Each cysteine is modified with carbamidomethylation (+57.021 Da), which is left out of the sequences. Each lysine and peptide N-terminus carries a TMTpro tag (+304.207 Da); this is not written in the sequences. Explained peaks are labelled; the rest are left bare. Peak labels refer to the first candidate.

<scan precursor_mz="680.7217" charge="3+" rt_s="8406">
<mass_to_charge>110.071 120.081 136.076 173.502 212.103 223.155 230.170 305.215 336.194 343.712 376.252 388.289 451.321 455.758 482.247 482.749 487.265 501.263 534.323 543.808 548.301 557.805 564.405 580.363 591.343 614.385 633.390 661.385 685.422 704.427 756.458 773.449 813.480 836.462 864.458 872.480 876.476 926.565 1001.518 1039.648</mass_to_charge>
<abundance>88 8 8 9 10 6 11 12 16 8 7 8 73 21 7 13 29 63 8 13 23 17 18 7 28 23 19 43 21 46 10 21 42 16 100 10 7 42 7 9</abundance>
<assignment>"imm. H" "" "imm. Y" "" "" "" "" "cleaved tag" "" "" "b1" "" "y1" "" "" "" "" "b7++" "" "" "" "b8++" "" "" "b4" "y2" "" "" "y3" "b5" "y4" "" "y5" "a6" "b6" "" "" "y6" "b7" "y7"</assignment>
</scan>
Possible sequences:
1. AGGTLCHILGAAYK, probability 0.98
Modified residues: only the fixed ones | Mass error: -2.5 ppm | Protein match: SWI/SNF complex subunit SMARCC1 (Smarcc1, P97496) | Location: 113-126 | Protein's organism: Mus musculus | Order taken from the database: G2-T4

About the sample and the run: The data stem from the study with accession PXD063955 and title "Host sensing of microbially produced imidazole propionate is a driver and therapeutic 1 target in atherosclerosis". Sample origin: Mus musculus. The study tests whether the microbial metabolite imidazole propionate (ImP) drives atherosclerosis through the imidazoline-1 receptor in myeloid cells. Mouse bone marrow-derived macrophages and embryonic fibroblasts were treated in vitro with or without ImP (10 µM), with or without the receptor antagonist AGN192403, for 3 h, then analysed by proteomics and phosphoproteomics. Digestion of the proteins employed trypsin. Precursors were fragmented using HCD; instrument: Orbitrap Fusion.